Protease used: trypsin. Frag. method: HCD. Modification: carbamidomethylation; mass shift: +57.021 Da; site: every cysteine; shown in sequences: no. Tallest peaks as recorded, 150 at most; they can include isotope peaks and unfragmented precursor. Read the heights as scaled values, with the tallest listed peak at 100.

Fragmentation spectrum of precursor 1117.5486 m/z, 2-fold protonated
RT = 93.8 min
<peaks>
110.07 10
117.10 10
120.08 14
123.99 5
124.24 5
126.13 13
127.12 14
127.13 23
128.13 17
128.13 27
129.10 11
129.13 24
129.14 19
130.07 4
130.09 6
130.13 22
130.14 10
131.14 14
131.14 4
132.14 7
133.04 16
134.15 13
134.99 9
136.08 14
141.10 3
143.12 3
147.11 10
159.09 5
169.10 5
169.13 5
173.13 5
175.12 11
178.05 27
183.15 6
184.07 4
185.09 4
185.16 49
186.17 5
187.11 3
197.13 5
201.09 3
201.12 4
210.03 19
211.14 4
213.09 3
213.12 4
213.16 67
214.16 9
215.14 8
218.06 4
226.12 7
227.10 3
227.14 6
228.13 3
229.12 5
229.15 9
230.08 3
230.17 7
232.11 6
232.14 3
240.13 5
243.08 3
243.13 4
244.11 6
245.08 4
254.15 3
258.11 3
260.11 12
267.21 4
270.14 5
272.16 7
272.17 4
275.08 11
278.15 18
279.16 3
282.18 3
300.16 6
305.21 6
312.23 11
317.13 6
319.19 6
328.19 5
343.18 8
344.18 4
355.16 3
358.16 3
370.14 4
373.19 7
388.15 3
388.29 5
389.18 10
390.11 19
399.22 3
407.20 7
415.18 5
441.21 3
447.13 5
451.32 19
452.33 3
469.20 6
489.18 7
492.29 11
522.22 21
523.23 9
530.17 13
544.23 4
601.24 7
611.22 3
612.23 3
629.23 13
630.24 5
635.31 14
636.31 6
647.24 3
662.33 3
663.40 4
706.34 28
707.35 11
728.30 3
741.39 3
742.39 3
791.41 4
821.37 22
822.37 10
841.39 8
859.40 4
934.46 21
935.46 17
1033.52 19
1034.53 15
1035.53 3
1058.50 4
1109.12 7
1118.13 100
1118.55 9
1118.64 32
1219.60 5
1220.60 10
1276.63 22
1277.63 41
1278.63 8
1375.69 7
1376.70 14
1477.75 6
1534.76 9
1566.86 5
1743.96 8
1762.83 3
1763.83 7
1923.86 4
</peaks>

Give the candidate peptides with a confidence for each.
VLVCGGDGTVGWVLDAIDEMK
Confidence: 99%
Alternatives: none in contention

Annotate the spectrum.
  129.10 y1-H2O
  130.09 y1-NH3
  133.04 imm(C(cam))
  147.11 y1
  159.09 imm(W)
  185.16 a2
  186.17 a2 isotope
  213.16 b2
  214.16 b2 isotope
  230.08 internal-GGD
  275.08 internal-CGG
  278.15 y2
  279.16 y2 isotope
  300.16 internal-LDA
  312.23 b3
  317.13 internal-VCG
  328.19 internal-VLD
  343.18 internal-VGW
  344.18 internal-VGW isotope
  358.16 internal-IDE
  373.19 internal-LVC
  389.18 y3-H2O
  390.11 internal-CGGD
  399.22 internal-VLDA
  407.20 y3
  415.18 internal-DAID
  522.22 y4
  523.23 y4 isotope
  635.31 y5
  636.31 y5 isotope
  706.34 y6
  707.35 y6 isotope
  821.37 y7
  822.37 y7 isotope
  841.39 b9-H2O
  859.40 b9
  934.46 y8
  935.46 y8 isotope
  1033.52 y9
  1034.53 y9 isotope
  1035.53 y9 2nd isotope
  1219.60 y10
  1276.63 y11
  1375.69 y12
  1762.83 y17